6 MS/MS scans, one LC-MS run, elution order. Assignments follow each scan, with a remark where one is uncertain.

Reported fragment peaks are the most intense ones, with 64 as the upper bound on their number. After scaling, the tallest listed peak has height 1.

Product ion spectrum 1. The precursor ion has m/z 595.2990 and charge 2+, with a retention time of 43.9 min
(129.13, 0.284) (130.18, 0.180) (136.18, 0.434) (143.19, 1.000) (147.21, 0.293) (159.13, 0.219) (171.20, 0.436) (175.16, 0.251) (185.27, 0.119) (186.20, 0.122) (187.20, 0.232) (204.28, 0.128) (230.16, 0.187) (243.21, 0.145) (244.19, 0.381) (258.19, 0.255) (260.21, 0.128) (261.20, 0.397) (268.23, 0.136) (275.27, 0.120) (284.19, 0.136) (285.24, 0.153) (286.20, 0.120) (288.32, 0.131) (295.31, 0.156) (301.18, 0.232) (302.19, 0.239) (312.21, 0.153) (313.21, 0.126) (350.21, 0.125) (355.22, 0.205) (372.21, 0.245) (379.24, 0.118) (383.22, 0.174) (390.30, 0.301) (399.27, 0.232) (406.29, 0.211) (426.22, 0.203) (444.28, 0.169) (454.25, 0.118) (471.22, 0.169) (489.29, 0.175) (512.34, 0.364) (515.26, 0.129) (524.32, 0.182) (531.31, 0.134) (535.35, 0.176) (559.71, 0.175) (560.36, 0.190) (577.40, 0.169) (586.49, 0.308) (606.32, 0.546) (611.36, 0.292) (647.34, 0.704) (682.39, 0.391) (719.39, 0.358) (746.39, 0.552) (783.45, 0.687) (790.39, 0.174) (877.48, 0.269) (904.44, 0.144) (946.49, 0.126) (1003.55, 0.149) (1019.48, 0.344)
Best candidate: AATS(-h2o)MVSAVEGGK, 0.85; alternatively AAT(-h2o)SMVSAVEGGK, 0.05
Explained peaks (best match): 143.19 (b2), 647.34 (y7), 746.39 (y8), 261.20 (y3), 244.19 (b3), 586.49 (precursor-H2O++), 390.30 (y4), 147.21 (y1), 129.13 (y1-H2O), 877.48 (y9), 372.21 (y4-H2O), 187.20 (y2-NH3), 426.22 (b5-H2O), 560.36 (y6), 524.32 (y11++), 489.29 (y5), 444.28 (b5), 285.24 (a4), 243.21 (y3-H2O), 204.28 (y2), 946.49 (y10), 313.21 (b4), 186.20 (y2-H2O)

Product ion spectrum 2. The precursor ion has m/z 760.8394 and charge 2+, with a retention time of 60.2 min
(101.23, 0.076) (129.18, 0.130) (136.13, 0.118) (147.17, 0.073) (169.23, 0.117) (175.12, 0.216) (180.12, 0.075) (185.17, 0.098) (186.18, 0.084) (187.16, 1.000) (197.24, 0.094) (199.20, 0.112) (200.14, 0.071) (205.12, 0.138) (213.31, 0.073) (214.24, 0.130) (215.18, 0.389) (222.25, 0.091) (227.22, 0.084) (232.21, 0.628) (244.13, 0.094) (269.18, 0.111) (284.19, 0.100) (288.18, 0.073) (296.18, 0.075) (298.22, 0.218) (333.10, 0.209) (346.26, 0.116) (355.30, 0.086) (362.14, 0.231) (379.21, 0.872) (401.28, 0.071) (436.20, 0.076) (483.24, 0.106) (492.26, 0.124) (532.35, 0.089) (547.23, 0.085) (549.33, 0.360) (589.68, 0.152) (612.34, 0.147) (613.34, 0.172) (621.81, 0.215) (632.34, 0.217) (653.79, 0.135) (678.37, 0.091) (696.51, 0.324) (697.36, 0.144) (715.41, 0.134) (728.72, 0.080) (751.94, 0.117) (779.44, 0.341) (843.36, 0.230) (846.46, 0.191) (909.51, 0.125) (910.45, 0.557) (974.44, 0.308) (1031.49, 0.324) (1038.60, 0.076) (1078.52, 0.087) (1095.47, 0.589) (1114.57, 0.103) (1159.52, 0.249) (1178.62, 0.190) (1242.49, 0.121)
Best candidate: TLM(ox)GQMM(diox)MGIFGR, 0.50; alternatively TLM(ox)GQMMM(diox)GIFGR, 0.40
Explained peaks (best match): 187.16 (a2), 379.21 (y3), 232.21 (y2), 215.18 (b2), 549.33 (y5), 974.44 (y8), 1159.52 (y10), 362.14 (b3), 843.36 (y7), 175.12 (y1), 653.79 (y11++), 214.24 (y2-H2O), 492.26 (y4), 751.94 (precursor-H2O++), 197.24 (b2-H2O), 678.37 (b6), 532.35 (y5-NH3), 547.23 (b5), 401.28 (b4-H2O)

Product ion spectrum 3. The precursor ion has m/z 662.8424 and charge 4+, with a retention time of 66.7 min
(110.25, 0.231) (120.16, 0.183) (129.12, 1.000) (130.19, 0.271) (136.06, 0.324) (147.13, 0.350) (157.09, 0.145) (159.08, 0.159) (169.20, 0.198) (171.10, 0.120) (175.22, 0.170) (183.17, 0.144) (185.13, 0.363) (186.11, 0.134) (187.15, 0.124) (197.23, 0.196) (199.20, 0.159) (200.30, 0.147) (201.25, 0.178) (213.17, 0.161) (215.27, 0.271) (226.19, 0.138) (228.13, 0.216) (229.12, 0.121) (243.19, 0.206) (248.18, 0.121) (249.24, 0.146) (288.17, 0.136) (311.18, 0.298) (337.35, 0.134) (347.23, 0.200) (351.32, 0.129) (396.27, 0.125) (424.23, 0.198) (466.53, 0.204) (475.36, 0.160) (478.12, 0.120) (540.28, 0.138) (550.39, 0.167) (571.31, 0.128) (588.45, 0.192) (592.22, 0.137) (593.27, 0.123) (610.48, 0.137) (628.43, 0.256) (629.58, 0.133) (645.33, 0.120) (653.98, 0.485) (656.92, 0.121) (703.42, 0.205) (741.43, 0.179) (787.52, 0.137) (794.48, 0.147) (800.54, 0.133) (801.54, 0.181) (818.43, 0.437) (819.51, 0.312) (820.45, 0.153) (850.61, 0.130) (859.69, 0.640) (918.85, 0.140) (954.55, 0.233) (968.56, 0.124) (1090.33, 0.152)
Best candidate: KVLESAIANAE(-h2o)HNDGADIDDLKVTK, 0.35; alternatively KVLESAIANAEHNDGAD(-h2o)IDDLKVTK, 0.20; alternatively KVLESAIANAEHND(-h2o)GADIDDLKVTK, 0.10; alternatively other, 0.35
Explained peaks (best match): 129.12 (y1-H2O), 859.69 (b17++), 818.43 (y7), 147.13 (y1), 628.43 (b6), 954.55 (y18++), 228.13 (b2), 703.42 (y6), 347.23 (y3), 588.45 (y5), 741.43 (b7), 475.36 (y4), 1090.33 (y21++), 794.48 (b8-H2O), 918.85 (y17++), 540.28 (b5-NH3), 629.58 (b6 isotope), 850.61 (b17-H2O++), 248.18 (y2), 645.33 (y12++), 171.10 (b3++)

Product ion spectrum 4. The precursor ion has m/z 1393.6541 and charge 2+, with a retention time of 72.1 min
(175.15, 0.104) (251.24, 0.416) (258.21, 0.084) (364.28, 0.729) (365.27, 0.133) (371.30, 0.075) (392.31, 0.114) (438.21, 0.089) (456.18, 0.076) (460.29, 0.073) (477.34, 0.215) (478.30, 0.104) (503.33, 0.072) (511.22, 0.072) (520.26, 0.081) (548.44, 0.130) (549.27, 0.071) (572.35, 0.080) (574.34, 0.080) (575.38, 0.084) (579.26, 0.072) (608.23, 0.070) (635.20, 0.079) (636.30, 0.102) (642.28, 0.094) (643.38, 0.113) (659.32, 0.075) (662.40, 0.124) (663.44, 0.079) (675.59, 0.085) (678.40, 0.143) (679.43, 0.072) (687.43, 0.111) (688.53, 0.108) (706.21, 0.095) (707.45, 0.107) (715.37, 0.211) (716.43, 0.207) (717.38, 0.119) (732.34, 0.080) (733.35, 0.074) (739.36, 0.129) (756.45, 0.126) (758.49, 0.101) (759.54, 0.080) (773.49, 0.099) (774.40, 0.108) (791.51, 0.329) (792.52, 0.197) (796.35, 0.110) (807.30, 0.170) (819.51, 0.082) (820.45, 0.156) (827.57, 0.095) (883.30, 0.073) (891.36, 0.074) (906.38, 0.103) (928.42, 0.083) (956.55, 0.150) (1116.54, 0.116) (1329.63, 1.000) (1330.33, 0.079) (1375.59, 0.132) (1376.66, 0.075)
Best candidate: LHLIAN(deam)EPGTYDGISASYSGPGFSGM(ox)K, 0.35; alternatively LHLIANEPGTYDGISASYSGPGFSGM(ox)K picked at isotope +1, 0.05; alternatively other, 0.60
Explained peaks (best match): 364.28 (b3), 251.24 (b2), 477.34 (b4), 365.27 (b3 isotope), 548.44 (b5), 739.36 (y7), 1116.54 (y11-NH3), 796.35 (y8), 774.40 (b7-H2O), 827.57 (b16++), 642.28 (y6), 438.21 (y4), 663.44 (b6), 460.29 (b4-NH3), 883.30 (y9)

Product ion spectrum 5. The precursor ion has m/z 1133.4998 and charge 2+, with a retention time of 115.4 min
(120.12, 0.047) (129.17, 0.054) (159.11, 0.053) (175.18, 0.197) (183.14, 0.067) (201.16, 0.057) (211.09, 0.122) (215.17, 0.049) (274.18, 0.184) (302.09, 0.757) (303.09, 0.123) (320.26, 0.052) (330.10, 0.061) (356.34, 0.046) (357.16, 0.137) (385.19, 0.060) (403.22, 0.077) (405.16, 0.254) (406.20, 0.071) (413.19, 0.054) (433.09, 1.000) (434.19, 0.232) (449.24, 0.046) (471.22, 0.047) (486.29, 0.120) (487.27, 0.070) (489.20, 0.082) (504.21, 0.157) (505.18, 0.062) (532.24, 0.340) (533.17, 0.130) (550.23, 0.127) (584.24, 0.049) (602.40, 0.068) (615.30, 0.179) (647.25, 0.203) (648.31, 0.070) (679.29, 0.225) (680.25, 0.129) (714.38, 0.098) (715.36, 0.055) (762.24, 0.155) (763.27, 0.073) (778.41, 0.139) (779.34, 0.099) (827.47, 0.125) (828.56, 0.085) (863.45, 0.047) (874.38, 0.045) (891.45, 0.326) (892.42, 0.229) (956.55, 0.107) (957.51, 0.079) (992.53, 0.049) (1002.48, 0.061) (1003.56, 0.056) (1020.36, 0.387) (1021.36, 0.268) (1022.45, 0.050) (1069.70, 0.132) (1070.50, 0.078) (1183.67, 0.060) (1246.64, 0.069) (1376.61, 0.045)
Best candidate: (+26)-C(cam)DMVDDEELLELVEM(ox)EVR, 0.90
Explained peaks: 433.09 (b3), 302.09 (b2), 1020.36 (b8), 532.24 (b4), 891.45 (y7), 1021.36 (b8 isotope), 405.16 (a3), 434.19 (b3 isotope), 892.42 (y7 isotope), 679.29 (y5), 647.25 (b5), 175.18 (y1), 274.18 (y2), 504.21 (a4), 762.24 (b6), 778.41 (y6), 533.17 (b4 isotope), 680.25 (y5 isotope), 550.23 (y4), 403.22 (y3), 763.27 (b6 isotope), 648.31 (b5 isotope), 1002.48 (y8-H2O), 385.19 (y3-H2O), 159.11 (a1)

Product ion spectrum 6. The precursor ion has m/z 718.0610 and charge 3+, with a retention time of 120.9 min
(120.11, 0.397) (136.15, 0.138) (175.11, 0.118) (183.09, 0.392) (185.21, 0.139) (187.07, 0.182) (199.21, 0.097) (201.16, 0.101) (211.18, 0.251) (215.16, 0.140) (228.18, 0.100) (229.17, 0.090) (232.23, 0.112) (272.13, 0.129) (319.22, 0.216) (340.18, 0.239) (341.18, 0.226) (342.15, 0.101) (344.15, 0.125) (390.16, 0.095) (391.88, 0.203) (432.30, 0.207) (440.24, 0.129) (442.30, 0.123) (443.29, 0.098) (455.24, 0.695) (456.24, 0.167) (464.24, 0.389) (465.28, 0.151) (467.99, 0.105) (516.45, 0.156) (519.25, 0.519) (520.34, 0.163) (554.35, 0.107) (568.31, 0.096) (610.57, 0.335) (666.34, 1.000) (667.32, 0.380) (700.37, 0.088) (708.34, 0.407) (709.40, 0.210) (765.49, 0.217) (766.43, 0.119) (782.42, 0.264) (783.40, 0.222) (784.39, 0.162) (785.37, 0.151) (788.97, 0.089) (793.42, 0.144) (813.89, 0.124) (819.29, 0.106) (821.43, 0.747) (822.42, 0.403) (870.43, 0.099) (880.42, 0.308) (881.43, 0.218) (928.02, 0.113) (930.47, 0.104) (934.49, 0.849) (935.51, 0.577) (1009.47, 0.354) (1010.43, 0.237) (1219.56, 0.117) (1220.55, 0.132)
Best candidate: IVQVIGAVVDVEFPQ(deam)DAVPR, 0.45; alternatively IVQVIGAVVDVEFPQDAVPR picked at isotope +1, 0.15; alternatively other, 0.40
Explained peaks (best match): 120.11 (imm F), 610.57 (b6), 185.21 (a2), 272.13 (y2), 440.24 (b4), 442.30 (y4), 175.11 (y1), 930.47 (y8)

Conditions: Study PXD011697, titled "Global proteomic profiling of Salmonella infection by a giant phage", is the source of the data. Taxonomy: Salmonella phage SPN3US. The study asks whether mass spectrometry can characterise the proteome of the giant Salmonella phage SPN3US during liquid infection of Salmonella Typhimurium. Cultures were infected with phage or mock-infected with buffer and sampled at several time points after infection. Whole-cell proteins were separated by SDS-PAGE and each lane was cut into slices for LC-MS/MS. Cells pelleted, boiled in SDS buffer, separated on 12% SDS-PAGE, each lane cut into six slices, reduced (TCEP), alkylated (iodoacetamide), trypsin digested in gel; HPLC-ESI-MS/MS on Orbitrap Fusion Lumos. Sample details: material: cells; medium: M9CA medium with glucose. Cleavage enzyme: trypsin. Instrument: Orbitrap Fusion Lumos. Expect fragment mass errors of up to 0.5 m/z.